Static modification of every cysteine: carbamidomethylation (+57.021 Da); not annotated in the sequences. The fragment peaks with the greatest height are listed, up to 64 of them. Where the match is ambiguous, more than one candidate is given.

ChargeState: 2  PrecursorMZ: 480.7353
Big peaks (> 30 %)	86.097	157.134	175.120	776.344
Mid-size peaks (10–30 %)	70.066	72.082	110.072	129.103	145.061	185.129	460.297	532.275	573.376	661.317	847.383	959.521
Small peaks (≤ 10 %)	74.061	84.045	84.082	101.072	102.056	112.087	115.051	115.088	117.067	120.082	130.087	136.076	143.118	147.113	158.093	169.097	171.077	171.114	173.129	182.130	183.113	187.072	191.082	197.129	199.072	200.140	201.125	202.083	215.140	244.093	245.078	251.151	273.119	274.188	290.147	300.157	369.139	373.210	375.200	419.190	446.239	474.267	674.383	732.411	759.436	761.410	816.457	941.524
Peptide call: LADELEDR
Estimated probability: 99%
Lower-ranked matches: -
Chemical formula: C39H65N11O17 | Backbone bonds with an ion: 7 of 7 | Source protein: Phosphoglucosamine mutase (glmM, A0ABY3Z3M7) | Neutral mass: 959.456 Da | Order taken from the database: none
Fragment matches:
ion	m/z
imm. E-H2O	84.045
imm. L/I	86.097
imm. E	102.056
imm. R-NH3	112.087
a_2	157.134
y_1-NH3	158.093
y_1	175.120
b_2	185.129
int(AD)	187.072
int(DE)	245.078
y_2-NH3	273.119
y_2	290.147
b_3	300.157
y_3	419.190
y_4	532.275
y_5	661.317
y_6	776.344
y_7	847.383

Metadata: The material is from Streptomyces rimosus subsp. rimosus. Sample details: material: cells. Proteolytic enzyme: trypsin. Measured on Q Exactive HF. Fragments with a clear isotope pattern were recalculated as singly charged ions.